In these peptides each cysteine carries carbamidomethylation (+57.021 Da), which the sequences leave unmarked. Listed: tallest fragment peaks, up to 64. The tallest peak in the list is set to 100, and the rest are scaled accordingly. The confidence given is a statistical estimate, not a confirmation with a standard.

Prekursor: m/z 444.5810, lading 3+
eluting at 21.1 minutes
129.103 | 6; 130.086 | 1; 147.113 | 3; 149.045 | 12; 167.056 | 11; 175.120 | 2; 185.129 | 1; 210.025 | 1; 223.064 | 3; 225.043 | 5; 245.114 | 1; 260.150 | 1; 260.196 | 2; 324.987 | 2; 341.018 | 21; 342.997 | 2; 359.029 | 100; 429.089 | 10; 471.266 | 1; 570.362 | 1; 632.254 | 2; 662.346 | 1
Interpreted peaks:
m/z 147.113: y1 +K
m/z 632.254: b6
m/z 129.103: y1-H2O
m/z 130.086: y1-NH3
m/z 570.362: y5-NH3
Candidate peptides:
1. ERN[Deamidated]GSSIQAIKK, 0.50

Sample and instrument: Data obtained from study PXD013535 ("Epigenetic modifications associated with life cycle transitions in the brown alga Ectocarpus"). Species: Ectocarpus siliculosus. The proteins underwent trypsin digestion. How were the spectra acquired? On Q Exactive HF-X, using HCD.